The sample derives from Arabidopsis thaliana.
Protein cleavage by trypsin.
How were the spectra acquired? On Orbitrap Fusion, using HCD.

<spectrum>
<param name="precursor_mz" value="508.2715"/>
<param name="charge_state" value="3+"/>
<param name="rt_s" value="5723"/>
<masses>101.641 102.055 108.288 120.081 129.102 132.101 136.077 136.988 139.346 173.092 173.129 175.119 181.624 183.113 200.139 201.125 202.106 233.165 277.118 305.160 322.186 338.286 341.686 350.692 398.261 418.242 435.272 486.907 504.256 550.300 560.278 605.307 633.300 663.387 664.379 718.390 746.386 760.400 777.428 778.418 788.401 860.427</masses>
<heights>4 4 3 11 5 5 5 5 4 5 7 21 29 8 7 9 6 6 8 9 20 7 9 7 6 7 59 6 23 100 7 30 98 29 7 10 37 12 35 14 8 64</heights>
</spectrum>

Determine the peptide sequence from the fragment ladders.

The precursor appears at m/z 508.2715 with charge 3+; its neutral mass is 1521.793 Da.

y ladder (C-terminus first), start = water + proton (19.018):
y1 175.119: +156.101 = R
y2 322.186: +147.067 = F
y3 435.272: +113.086 = L/I
y4 550.300: +115.028 = D
y5 663.387: +113.087 = L/I
y6 777.428: +114.041 = N
From the end of the y ladder to the whole peptide (MH+): 745.37 = a gap, not read here

b series, read from the N-terminus, starting from a proton (1.007):
b ion 504.256: +503.249 = a gap, not read here
b ion 633.300: +129.044 = E
b ion 746.386: +113.086 = L/I
b ion 860.427: +114.041 = N

These steps get as far as [503.249 Da]ELNLDLFR, leaving the gaps open. Leu and Ile weigh the same, so both are written L.

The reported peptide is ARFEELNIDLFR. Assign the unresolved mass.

Gap 503.249 -> ARFE (503.249)
The peptide's calculated mass is 1521.794 Da.

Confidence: near certain, 99%
Assigned peaks:
immonium E 102.055
immonium F 120.081
y_1 175.119
int FE 277.118
y_2-NH3 305.160
y_2 322.186
y_3-NH3 418.242
y_3 435.272
b_4 504.256
y_4 550.300
a_5 605.307
b_5 633.300
y_5 663.387
a_6 718.390
b_6 746.386
y_6-NH3 760.400
y_6 777.428
b_7 860.427